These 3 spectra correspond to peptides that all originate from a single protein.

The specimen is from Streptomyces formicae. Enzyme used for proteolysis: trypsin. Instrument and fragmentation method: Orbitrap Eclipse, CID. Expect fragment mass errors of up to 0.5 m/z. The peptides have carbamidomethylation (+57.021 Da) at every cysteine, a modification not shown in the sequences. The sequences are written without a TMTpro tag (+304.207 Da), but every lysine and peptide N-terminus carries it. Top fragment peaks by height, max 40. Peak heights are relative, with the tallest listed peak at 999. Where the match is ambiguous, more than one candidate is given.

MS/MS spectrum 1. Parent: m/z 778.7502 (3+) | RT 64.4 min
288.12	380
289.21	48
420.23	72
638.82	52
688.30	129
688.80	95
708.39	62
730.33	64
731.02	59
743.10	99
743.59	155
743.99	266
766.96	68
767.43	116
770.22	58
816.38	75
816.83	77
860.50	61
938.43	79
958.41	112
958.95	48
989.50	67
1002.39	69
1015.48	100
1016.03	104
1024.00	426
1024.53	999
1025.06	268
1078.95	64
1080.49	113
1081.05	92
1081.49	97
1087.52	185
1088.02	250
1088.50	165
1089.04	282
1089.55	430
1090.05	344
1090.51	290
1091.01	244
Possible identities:
  DKYGSWNTASGVGDLR - 99%
Annotated peaks: 288.12 y2, 989.50 y10, 958.41 y15++, 420.23 b1, 1015.48 b3, 730.33 b7++, 816.83 b9++, 938.43 b12++, 1024.00 b14++, 1080.49 b15++

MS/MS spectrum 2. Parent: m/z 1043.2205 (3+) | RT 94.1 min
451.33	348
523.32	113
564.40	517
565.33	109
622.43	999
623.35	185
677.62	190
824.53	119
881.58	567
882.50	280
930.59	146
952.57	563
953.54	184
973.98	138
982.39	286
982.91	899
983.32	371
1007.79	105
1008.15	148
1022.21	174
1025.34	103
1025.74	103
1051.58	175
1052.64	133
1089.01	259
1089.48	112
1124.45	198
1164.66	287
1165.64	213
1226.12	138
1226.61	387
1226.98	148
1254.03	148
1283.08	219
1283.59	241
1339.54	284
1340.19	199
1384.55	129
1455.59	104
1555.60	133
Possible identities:
  AFVPGSDWGYSNTNYIVAGM[Oxidation]IIK - 99%
Annotated peaks: 451.33 y1, 564.40 y2, 677.62 y3, 824.53 y4, 881.58 y5, 952.57 y6, 1051.58 y7, 1254.03 y20++, 523.32 b2, 622.43 b3, 1089.01 b17++, 1226.12 b20++, 1283.08 b21++, 1339.54 b22++, 982.39 b15++ or y15++, 1164.66 b8 or y8, 565.33 y2 13C, 623.35 b3 13C, 882.50 y5 13C, 953.54 y6 13C, 1052.64 y7 13C

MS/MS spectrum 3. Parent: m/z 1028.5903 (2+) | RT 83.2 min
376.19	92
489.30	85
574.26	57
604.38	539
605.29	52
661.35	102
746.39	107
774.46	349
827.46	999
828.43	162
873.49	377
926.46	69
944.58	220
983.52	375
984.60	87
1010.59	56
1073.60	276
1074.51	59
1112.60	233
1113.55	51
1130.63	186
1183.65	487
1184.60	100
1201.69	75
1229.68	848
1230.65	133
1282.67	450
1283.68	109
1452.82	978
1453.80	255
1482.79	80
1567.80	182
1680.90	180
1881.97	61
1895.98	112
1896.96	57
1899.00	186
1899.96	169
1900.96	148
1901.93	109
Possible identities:
  ALDGIVAEGVPGVTAQVR - 99%
Annotated peaks: 574.26 y5, 827.46 y8, 983.52 y10, 1112.60 y11, 1183.65 y12, 1282.67 y13, 1452.82 y15, 1567.80 y16, 1680.90 y17, 376.19 b1, 489.30 b2, 604.38 b3, 661.35 b4, 774.46 b5, 873.49 b6, 944.58 b7, 1073.60 b8, 1130.63 b9, 1229.68 b10, 1482.79 b13, 1881.97 b17, 746.39 a5, 1201.69 a10, 605.29 b3 13C, 828.43 y8 13C, 984.60 y10 13C, 1074.51 b8 13C, 1113.55 y11 13C, 1184.60 y12 13C, 1230.65 b10 13C, 1283.68 y13 13C, 1453.80 y15 13C

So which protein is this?
D-alanyl-D-alanine carboxypeptidase (KY5_2767c, A0A291Q8H2).

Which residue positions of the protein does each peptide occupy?
ALDGIVAEGVPGVTAQVR (42-59), DKYGSWNTASGVGDLR (60-75), AFVPGSDWGYSNTNYIVAGMIIK (186-208).

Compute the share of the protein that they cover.
Residue count: 57 covered of 380 total (15%).